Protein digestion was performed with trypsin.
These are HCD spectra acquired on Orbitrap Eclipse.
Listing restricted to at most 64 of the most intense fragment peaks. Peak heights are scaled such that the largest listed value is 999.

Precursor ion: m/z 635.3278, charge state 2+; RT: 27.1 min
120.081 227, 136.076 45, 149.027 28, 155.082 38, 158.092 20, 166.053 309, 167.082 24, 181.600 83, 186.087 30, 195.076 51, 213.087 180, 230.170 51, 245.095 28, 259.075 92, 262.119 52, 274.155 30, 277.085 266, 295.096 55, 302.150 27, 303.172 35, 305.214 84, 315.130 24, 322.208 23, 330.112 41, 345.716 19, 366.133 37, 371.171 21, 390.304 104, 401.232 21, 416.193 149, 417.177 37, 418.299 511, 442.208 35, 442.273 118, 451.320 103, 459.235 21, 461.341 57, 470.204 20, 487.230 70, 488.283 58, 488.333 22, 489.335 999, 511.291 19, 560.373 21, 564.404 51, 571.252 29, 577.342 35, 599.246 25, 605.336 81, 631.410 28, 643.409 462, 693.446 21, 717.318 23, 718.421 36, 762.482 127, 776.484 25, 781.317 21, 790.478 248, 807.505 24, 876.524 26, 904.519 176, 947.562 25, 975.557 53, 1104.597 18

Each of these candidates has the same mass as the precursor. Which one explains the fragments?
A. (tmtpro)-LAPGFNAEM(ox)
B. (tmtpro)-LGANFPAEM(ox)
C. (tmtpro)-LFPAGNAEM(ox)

Selected: A, (tmtpro)-LAPGFNAEM(ox).

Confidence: 99%
Peak assignments:
489.335	b2
418.299	b1
643.409	b4
166.053	y1
277.085	y2-H2O
790.478	b5
120.081	immonium F
904.519	b6
416.193	int. PGFN
762.482	a5
390.304	a1
305.214	cleaved tag
487.230	int. PGFNA
461.341	a2
295.096	y2
975.557	b7
262.119	int. FN
155.082	int. PG
366.133	y3
186.087	int. NA
302.150	int. PGF
876.524	a6
947.562	a7
315.130	int. NAE
717.318	y7-CH4SO
781.317	y7
158.092	int. NA-CO
1104.597	b8